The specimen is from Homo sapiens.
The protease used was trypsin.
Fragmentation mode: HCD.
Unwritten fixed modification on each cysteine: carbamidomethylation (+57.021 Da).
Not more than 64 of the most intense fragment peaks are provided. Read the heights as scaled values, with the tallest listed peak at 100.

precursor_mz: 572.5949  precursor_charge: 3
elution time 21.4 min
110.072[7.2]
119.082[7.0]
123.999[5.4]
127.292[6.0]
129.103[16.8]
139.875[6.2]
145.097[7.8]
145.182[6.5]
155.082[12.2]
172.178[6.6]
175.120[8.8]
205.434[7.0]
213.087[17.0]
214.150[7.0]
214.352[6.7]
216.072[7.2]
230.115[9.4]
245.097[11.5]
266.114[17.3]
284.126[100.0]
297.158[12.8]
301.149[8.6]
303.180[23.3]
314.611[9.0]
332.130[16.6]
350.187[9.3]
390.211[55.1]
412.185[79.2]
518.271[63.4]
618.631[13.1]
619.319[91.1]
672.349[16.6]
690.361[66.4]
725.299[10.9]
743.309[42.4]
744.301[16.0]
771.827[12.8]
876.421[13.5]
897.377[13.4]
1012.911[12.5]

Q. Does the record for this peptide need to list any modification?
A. Yes (oxidation on M6).

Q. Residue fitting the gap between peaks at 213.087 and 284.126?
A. Delta = 71.039; match: alanine (A) (residue mass 71.037).

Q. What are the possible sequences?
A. DPAQPM[Oxidation]SPGEATQSGAR [almost certain, 99%]

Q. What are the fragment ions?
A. 155.082 = internal-PG; 175.120 = y1; 213.087 = b2; 230.115 = internal-TQ; 245.097 = internal-PM[Oxidation]; 266.114 = b3-H2O; 284.126 = b3; 297.158 = internal-PAQ; 303.180 = y3; 332.130 = internal-PM[Oxidation]S; 390.211 = y4; 412.185 = b4; 518.271 = y5; 619.319 = y6; 672.349 = y7-H2O; 690.361 = y7; 725.299 = b7-H2O; 743.309 = b7; 876.421 = y9; 897.377 = b9

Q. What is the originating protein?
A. Myb-binding protein 1A (MYBBP1A, Q9BQG0), residues 5 to 21.

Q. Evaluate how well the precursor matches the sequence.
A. Calculation gives m/z 572.5933, hence an error of +2.8 ppm.